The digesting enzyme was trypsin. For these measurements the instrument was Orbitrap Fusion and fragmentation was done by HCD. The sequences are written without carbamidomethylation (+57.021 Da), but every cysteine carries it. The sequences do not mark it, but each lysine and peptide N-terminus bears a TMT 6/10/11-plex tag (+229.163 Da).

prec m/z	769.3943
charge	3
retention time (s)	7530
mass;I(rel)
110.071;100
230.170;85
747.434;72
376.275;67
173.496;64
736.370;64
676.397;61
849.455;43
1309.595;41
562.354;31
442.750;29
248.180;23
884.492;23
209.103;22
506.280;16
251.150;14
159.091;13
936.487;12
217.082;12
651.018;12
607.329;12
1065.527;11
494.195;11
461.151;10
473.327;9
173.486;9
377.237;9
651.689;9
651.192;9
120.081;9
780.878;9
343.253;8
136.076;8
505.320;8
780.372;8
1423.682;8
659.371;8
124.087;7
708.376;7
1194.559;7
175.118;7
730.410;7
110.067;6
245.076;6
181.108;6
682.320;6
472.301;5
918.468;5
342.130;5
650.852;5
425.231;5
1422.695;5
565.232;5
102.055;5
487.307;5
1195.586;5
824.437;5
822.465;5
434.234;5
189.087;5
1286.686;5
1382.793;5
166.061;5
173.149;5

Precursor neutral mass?
2305.161 Da, from (m/z − 1.00728) × 3.

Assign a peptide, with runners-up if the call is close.
FETEISEEDIHANWK (near certain, 99%)

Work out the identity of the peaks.
110.071: imm. H, 230.170: tag ion, 747.434: y4, 376.275: y1, 736.370: b4, 676.397: y3, 849.455: b5, 1309.595: b9, 562.354: y2, 442.750: y5^2+, 884.492: y5, 209.103: internal-HA, 506.280: b2, 251.150: internal-IH, 159.091: imm. W, 936.487: b6, 217.082: internal-SE, 607.329: b3, 1065.527: b7, 461.151: internal-SEED, 377.237: b1, 120.081: imm. F, 780.878: b11^2+ iso1, 780.372: b11^2+, 659.371: y3-NH3, 708.376: a4, 730.410: y4-NH3, 245.076: internal-ED, 181.108: internal-HA-CO, 918.468: b6-H2O, 102.055: imm. E, 434.234: y5-NH3^2+, 189.087: internal-SE-CO

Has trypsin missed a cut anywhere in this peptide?
No.

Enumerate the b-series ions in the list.
b1, b2, b3, b4, b5, b6, b7, b9 and b11.